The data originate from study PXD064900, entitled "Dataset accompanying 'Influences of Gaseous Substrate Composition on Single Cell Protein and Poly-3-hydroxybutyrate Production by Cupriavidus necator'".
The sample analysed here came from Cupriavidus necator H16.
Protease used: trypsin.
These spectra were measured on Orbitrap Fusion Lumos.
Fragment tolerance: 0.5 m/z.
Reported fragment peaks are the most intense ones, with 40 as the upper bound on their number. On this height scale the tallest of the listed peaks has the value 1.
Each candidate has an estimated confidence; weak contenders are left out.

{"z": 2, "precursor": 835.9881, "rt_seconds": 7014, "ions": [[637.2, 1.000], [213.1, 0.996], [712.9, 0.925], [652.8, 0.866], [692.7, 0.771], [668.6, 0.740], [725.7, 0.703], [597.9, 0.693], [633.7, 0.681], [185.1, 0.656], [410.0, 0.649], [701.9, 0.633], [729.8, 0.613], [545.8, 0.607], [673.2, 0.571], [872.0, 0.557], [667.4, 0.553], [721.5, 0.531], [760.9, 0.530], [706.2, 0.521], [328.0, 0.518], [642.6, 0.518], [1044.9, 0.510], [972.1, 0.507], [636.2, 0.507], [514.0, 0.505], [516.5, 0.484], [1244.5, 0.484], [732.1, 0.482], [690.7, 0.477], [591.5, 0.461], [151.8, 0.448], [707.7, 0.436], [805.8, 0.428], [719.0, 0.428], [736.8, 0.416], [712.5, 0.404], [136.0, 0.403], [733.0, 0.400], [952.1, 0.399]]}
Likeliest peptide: VLITTGSQQALDLIAK (65%); else something else (35%)
Precursor neutral mass: 1669.962 Da
Assignments:
185.1 → a(2)
213.1 → b(2)
1244.5 → y(12)